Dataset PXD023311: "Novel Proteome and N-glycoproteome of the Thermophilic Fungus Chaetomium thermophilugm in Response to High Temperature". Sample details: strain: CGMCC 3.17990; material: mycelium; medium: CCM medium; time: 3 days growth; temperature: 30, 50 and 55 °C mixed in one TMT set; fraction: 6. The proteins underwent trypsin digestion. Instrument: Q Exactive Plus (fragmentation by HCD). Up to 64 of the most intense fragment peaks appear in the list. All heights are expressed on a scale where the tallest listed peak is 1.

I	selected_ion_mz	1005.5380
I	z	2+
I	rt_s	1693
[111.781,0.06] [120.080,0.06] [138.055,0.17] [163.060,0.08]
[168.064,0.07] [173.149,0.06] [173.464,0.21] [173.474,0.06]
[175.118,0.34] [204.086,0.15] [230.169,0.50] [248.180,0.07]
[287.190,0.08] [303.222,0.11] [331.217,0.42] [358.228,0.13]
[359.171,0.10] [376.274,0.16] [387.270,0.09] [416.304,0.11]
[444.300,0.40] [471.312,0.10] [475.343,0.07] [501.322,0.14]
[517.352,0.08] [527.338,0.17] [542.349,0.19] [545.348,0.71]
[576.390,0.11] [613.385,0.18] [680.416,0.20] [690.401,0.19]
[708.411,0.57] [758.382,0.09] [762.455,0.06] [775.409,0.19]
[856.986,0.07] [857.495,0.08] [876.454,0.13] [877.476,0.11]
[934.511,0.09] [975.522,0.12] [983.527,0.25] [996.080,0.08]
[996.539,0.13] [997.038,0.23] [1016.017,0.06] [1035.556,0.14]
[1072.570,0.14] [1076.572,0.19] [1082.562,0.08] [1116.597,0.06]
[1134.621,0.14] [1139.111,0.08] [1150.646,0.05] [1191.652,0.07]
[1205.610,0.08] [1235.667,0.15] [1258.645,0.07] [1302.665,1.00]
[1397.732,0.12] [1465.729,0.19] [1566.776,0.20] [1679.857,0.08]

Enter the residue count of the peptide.
15 residues in total.

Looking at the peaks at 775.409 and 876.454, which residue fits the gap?
gap=101.045; residue=threonine (T); residue mass=101.048

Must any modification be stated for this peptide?
Yes, the peptide carries a TMT 6/10/11-plex tag on the N-terminus.

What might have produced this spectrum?
(tmt)-TLTYPETVTPFNIER [firm]

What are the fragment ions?
y11: 1302.665
b3: 545.348
b4: 708.411
intact tag: 230.169
b1: 331.217
b2: 444.300
y1: 175.118
parent-H2O++ isotope: 997.038
a4: 680.416
y13: 1566.776
y6: 775.409
b4-H2O: 690.401
y12: 1465.729
y9: 1076.572
b3-H2O: 527.338
b9: 1235.667
b8: 1134.621
b7: 1035.556
y7: 876.454
parent-H2O++: 996.539
y8: 975.522
a1: 303.222
a2: 416.304
int. PFN: 359.171
b6: 934.511
y6-NH3: 758.382
a3: 517.352
y14: 1679.857
y10: 1205.610
imm. F: 120.080

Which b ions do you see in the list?
b1, b2, b3, b4, b6, b7, b8 and b9.

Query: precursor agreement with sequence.
m/z (calc) = 1005.5409; error = -2.9 ppm.

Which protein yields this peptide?
DNA-directed RNA polymerase subunit (CTHT_0058480, G0SCU7, Chaetomium thermophilum), residues 388 to 402.

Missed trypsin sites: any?
No.